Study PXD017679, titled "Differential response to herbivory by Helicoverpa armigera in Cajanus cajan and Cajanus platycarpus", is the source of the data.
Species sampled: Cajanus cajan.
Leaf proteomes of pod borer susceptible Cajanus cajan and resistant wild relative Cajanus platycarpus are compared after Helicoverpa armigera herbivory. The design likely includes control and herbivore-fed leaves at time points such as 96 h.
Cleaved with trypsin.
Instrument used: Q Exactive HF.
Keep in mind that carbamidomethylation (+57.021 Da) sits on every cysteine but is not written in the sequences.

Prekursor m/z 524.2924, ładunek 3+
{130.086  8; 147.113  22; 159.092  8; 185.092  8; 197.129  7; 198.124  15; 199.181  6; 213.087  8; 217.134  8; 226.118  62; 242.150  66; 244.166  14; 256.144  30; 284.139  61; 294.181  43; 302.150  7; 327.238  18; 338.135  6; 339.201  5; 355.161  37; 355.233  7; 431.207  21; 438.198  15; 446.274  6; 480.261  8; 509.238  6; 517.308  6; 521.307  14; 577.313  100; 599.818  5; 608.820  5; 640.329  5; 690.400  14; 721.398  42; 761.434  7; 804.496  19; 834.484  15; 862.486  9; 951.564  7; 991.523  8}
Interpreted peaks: 147.113 is y1 | 294.181 is y2 | 480.261 is y3 | 577.313 is y4 | 690.400 is y5 | 761.434 is y6 | 862.486 is y7 | 991.523 is y8 | 608.820 is y10^2+ | 242.150 is b3 | 355.233 is b4 | 130.086 is y1-NH3 | 599.818 is y10-H2O^2+ | 327.238 is a4 | 198.124 is internal PQ-CO | 226.118 is internal PQ | 256.144 is internal PW-CO | 284.139 is internal PW | 339.201 is internal IPQ | 355.161 is internal PQE | 431.207 is internal PWF | 640.329 is internal PQETAL | 159.092 is immonium W
Candidates:
- AGLIPQETALPWFK | 0.99
Mods: none
Theoretical neutral mass: 1569.8555 Da
Precursor mass error: -0.1 ppm
Explained intensity: 74%
Bonds covered: 10 of 13
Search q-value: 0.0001
Taxon: Cajanus cajan